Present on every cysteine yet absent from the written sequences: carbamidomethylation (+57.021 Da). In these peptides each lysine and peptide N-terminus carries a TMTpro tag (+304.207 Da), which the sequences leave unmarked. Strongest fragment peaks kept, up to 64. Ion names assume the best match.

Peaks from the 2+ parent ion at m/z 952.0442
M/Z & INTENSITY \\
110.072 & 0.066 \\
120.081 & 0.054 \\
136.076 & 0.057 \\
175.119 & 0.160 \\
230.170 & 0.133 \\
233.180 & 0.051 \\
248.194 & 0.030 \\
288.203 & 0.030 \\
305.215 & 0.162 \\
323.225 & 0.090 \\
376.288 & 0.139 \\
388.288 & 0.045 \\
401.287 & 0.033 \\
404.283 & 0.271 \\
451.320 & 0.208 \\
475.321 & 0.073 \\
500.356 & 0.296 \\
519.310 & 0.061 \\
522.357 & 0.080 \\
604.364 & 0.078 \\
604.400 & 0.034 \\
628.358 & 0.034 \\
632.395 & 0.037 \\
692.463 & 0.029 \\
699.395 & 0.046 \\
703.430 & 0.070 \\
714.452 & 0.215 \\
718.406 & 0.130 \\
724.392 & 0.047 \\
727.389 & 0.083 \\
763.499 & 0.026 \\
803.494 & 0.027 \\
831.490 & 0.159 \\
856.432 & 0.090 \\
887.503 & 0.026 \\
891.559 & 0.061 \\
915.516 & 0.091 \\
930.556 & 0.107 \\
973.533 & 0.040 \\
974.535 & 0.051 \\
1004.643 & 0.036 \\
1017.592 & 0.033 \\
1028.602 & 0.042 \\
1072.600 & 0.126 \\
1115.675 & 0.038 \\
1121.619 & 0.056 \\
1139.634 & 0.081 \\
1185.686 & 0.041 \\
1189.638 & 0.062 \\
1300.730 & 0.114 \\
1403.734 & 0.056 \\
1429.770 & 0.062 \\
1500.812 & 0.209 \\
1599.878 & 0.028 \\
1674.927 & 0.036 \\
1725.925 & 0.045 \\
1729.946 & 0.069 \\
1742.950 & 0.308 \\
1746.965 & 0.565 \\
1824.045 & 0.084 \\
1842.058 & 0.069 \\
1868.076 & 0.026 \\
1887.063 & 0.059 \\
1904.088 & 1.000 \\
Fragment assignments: 175.119 = y_1; 288.203 = y_2; 401.287 = y_3; 500.356 = y_4; 714.452 = y_6; 973.533 = y_9; 1072.600 = y_10; 1185.686 = y_11; 404.283 = b_1; 475.321 = b_2; 604.364 = b_3; 718.406 = b_4; 831.490 = b_5; 930.556 = b_6; 1017.592 = b_7; 1189.638 = b_9; 1403.734 = b_11; 376.288 = a_1; 803.494 = a_5; 305.215 = tag ion
Candidates, best first:
1. VAENIVSGDVDVILR 99%
Elemental formula: C77[13C]7H144N20[15N]2O27
Theoretical neutral mass: 1902.0747 Da
Backbone bonds with an ion: 12 of 14
Source protein: Palmitoyl-protein thioesterase ABHD10, mitochondrial (TAGLN3, A0A9F2NPY9)
Organism: Python bivittatus
Measured neutral mass: 1902.074 Da
Order not shown by the fragments: G8-D9, V10-D11

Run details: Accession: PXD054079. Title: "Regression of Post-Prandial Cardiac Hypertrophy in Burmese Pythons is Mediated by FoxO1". Sample origin: Python bivittatus. Recorded for this sample: material: heart ventricle tissue; mixed: pooled feeding timepoints (TMT multiplex). Proteolytic enzyme: trypsin. Spectrometer: Q Exactive HF-X. Fragment m/z values are singly charged equivalents where a charge could be assigned, and as recorded otherwise.